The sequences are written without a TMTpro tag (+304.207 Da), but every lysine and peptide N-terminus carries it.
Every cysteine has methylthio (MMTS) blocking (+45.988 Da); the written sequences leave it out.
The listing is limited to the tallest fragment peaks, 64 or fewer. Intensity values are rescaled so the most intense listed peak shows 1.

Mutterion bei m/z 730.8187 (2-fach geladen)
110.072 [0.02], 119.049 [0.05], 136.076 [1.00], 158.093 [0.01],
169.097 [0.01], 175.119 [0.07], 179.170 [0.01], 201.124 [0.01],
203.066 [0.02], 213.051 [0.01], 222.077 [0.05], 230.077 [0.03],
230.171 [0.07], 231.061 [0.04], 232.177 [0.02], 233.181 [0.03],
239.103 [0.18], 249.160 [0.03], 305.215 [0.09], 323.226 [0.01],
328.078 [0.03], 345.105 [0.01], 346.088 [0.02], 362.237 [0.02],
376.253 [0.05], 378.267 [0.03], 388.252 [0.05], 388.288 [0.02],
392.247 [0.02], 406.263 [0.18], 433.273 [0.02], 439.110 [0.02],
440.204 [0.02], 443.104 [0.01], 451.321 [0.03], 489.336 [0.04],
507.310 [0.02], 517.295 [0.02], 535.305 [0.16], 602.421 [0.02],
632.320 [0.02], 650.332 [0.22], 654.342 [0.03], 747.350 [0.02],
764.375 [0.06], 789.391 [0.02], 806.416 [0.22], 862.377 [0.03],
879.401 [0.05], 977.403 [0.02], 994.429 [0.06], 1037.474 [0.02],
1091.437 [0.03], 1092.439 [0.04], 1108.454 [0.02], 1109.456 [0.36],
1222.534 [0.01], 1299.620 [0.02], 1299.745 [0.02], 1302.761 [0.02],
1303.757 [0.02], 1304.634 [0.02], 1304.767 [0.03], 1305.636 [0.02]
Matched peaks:
136.08,Y immonium
1109.46,b7
650.33,b3
239.10,y2
406.26,b1
535.31,b2
305.22,intact tag
764.38,b4
994.43,b6
879.40,b5
231.06,internal DD
1092.44,b7-NH3
230.08,internal DN
1091.44,b7-H2O
378.27,a1
862.38,b5-NH3
203.07,internal DD-CO
632.32,b3-H2O
747.35,b4-NH3
507.31,a2
346.09,internal DDD
517.30,b2-H2O
977.40,b6-NH3
345.11,internal DND
1222.53,b8
Top candidate: TEDNDDDLYG
P(correct): 99%
Alternatives: none close
Formula: C54[13C]7H90N12[15N]2O27 | Matched intensity: 69% | Cleavages seen: 8 of 9 | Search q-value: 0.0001 | Protein's organism: Homo sapiens | Precursor neutral mass: 1459.623 Da | Termini: one end was not made by the enzyme | Residues the ladder does not order: Y9-G10

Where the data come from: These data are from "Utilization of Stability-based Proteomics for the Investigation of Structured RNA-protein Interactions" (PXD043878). Organism(s): Homo sapiens. Sample conditions: strain: LNCaP; material: nuclear lysate. Proteins were subjected to digestion with trypsin. Tandem mass spectra were obtained on Orbitrap Exploris 480 by means of HCD fragmentation.